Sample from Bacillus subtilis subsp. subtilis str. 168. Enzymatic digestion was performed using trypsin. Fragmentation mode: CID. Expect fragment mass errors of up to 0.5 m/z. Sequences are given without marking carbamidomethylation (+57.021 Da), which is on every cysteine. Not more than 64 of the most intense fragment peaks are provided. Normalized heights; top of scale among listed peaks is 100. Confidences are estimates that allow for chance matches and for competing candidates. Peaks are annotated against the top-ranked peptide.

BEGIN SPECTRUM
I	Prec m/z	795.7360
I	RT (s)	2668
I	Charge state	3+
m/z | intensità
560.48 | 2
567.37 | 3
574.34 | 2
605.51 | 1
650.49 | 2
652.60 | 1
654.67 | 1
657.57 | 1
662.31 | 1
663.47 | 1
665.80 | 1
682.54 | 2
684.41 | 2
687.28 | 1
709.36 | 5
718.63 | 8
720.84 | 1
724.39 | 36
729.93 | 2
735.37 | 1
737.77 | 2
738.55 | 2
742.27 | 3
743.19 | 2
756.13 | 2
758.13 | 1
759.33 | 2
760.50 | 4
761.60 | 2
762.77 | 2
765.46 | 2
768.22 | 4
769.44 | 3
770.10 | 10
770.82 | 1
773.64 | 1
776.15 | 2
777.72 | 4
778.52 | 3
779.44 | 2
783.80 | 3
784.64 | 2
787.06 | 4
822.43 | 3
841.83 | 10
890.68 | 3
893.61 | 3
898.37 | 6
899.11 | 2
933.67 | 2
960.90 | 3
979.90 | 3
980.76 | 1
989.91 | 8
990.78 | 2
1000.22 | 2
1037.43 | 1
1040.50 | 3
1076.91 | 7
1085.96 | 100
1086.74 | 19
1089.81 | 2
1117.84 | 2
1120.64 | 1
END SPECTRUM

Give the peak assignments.
709.36 y7
822.43 y8 +I
893.61 y9 +A
768.22 y15^2
841.83 y16^2 +F
1085.96 y20^2
724.39 y20^3

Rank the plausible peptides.
1. TNPDYLFVIDRGTAIGETSSTK [99%]

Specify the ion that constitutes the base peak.
m/z 1085.96 corresponds to y20^2, i.e. the last 20 residues (PDYLFVIDRGTAIGETSSTK), charge 2+.

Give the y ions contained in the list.
y7, y8, y9, y15, y16 and y20.

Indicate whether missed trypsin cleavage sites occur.
Missed after R11; count 1.